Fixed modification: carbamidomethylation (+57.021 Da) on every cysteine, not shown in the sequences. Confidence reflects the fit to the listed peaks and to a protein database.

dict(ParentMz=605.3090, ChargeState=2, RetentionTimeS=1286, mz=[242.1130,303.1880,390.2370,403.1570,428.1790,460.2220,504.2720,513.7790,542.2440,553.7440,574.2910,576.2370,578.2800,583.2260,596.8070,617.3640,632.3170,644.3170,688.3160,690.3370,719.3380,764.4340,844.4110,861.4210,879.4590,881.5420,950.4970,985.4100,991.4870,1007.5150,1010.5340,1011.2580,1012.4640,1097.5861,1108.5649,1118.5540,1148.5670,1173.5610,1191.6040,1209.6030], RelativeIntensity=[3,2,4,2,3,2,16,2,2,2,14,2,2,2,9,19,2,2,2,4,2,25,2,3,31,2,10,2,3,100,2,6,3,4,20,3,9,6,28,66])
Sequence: TTGADFINAATK
P(correct): 0.99
Modifications: none
Bonds covered: 8 of 11
Measured neutral mass: 1208.603 Da
Order not fixed by the main ion series: A9-K12
Marked peaks: 1007.5150 y(10); 879.4590 y(8); 764.4340 y(7); 1108.5649 y(11); 617.3640 y(6); 504.2720 y(5); 950.4970 y(9); 390.2370 y(4); 428.1790 b(5)-18; 242.1130 b(3)-18

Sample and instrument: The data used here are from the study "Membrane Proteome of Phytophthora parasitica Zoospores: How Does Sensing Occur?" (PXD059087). The sample derives from Phytophthora nicotianae. Sample details: material: zoospore cell body membrane fraction; time: zoospore stage; medium: V8 liquid medium, then 2% water agar for 7 days, zoospores released in water; extract: membrane-enriched (Mem-PER), SDS-PAGE gel band in-gel tryptic digest. Digestion enzyme: trypsin. The data come from timsTOF Pro.